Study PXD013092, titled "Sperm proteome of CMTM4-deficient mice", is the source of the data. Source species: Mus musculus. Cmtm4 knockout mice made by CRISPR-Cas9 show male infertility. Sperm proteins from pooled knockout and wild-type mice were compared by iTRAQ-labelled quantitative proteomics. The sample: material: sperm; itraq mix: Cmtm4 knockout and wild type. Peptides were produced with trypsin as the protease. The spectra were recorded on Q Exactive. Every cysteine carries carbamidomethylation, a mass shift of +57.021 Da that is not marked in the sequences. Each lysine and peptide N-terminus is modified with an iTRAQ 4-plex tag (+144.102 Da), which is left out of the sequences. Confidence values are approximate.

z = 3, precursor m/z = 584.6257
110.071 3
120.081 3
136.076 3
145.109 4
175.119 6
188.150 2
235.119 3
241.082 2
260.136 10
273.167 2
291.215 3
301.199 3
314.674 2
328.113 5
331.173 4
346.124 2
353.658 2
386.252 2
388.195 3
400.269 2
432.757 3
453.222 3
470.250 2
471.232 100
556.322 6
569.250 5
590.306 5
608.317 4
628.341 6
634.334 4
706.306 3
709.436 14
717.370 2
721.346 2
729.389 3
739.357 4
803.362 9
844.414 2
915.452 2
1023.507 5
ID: FLNDTTLPHSCFR
Confidence: fairly high, 90%
Molecular formula: C75[13C]3H118N21[15N]O22S; Monoisotopic mass: 1750.8583 Da; Precursor mass error: -1.7 ppm; Share of listed intensity explained: 17%; Protein match: Unconventional myosin-Ib (Myo1b, P46735); Residues: 499-511; Organism: Mus musculus; Observed mass: 1750.855 Da; Residues whose order the peaks leave open: F1-D4, T5-L7, S10-F12
Peaks accounted for: 110.071 = imm H, 120.081 = imm F, 145.109 = whole tag, 175.119 = y1, 353.658 = y5++, 569.250 = y4, 634.334 = b4, 706.306 = y5, 717.370 = b5-H2O, 803.362 = y6